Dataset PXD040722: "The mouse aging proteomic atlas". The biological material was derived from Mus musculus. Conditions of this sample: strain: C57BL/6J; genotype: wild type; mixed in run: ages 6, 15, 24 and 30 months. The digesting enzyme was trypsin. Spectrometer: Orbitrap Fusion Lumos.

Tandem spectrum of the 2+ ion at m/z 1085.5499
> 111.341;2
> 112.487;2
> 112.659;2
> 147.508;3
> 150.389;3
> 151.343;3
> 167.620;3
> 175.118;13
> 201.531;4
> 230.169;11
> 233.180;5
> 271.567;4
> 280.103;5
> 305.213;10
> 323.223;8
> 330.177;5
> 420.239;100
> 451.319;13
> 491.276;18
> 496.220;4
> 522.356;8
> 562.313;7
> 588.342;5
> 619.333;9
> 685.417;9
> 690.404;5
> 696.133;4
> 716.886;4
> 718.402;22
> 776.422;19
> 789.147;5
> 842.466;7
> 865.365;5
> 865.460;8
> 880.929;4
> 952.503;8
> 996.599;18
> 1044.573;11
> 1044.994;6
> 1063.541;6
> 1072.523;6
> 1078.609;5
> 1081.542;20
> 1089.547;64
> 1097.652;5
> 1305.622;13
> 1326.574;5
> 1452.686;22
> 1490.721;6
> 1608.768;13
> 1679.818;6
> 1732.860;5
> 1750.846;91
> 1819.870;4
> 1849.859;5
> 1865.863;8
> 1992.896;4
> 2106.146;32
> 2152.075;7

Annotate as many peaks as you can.
y1 175.118; y6 588.342; y8 776.422; y11 1089.547; y13 1305.622; y14 1452.686; y16 1608.768; y17 1679.818; y18 1750.846; b1 420.239; b2 491.276; b3 562.313; b4 619.333; b5 718.402; b7 952.503; b8 1081.542; y3-NH3 330.177; y11-NH3 1072.523; b8-H2O 1063.541; a5 690.404; tag ion 305.213

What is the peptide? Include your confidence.
1. [TMTpro]-N[Deamidated]AAGVFSEPSESTGAITAR, probability 0.99

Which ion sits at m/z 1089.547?
m/z 1089.547 represents y11, namely the last 11 residues (PSESTGAITAR), charge 1+.